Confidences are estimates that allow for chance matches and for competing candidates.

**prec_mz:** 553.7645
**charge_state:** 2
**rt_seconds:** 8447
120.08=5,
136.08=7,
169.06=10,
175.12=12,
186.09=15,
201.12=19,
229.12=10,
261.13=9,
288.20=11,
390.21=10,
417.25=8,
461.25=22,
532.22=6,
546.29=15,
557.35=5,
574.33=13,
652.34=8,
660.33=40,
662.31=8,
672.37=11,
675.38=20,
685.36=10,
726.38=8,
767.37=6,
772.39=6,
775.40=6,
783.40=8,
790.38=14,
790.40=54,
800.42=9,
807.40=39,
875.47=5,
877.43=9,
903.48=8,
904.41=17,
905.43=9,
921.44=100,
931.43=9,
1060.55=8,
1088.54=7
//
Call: GQNFNEEIR
Estimated probability: 99%
Chemical formula: C46H71N15O17
Calculated mass: 1105.5152 Da
Matched intensity: 48%
Cleavage: one end was not made by the enzyme
Residues whose order the peaks leave open: G1-Q2
Annotated peaks:
| m/z | ion |
|---|---|
| 120.08 | imm(F) |
| 169.06 | b2-17 |
| 175.12 | y1 |
| 186.09 | b2 |
| 288.20 | y2 |
| 417.25 | y3 |
| 546.29 | y4 |
| 660.33 | y5 |
| 790.38 | y6-17 |
| 807.40 | y6 |
| 904.41 | y7-17 |
| 921.44 | y7 |

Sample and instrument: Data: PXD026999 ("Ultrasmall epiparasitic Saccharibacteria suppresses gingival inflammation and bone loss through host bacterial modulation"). The sample analysed here came from Schaalia odontolytica. Sample details: material: cell wall; medium: brain heart infusion (BHI) broth; time: 24 h growth; extract: mutanolysin-released cell wall proteins. Proteolysis: trypsin. The peptides were measured on Orbitrap Fusion.